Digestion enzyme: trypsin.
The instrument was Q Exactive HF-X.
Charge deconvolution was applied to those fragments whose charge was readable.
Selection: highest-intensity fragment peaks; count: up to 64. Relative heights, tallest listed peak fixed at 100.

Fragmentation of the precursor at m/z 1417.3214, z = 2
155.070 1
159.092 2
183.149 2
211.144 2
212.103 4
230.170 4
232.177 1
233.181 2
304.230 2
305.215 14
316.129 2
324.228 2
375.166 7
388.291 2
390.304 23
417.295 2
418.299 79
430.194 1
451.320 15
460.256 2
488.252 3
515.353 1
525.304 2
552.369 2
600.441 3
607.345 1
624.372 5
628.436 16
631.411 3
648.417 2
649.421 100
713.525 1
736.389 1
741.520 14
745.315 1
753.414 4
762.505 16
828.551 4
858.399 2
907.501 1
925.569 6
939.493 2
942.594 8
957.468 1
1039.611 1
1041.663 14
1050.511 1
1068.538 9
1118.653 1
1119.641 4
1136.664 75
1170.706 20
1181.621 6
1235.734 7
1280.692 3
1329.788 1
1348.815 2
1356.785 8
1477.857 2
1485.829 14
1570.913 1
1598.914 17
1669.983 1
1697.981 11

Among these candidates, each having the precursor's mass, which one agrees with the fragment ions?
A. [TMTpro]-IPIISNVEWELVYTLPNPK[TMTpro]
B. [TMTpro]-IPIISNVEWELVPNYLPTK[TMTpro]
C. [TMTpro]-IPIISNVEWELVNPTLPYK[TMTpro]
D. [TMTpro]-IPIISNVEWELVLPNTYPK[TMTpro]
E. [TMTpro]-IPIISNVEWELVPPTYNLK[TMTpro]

B, sequence [TMTpro]-IPIISNVEWELVPNYLPTK[TMTpro]. Looking at matched b and y ions, we get 17 for A, 22 for B, 18 for C, 17 for D and 18 for E.

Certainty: confident, 99%
Peaks accounted for: 159.092 [immonium W], 183.149 [internal PI-28], 211.144 [internal PI], 212.103 [internal PN], 305.215 [intact tag], 316.129 [internal EW], 324.228 [internal PII], 375.166 [internal PNY], 390.304 [a1], 418.299 [b1], 430.194 [internal SNVE], 451.320 [y1], 488.252 [internal PNYL], 515.353 [b2], 525.304 [internal PIISN], 552.369 [y2], 600.441 [a3], 624.372 [internal PIISNV], 628.436 [b3], 631.411 [y3-18], 649.421 [y3], 713.525 [a4], 741.520 [b4], 762.505 [y4], 828.551 [b5], 925.569 [y5], 942.594 [b6], 1039.611 [y6], 1041.663 [b7], 1118.653 [y7-18], 1119.641 [y7-17], 1136.664 [y7], 1170.706 [b8], 1235.734 [y8], 1348.815 [y9], 1356.785 [b9], 1477.857 [y10], 1485.829 [b10], 1570.913 [a11], 1598.914 [b11], 1669.983 [a12], 1697.981 [b12]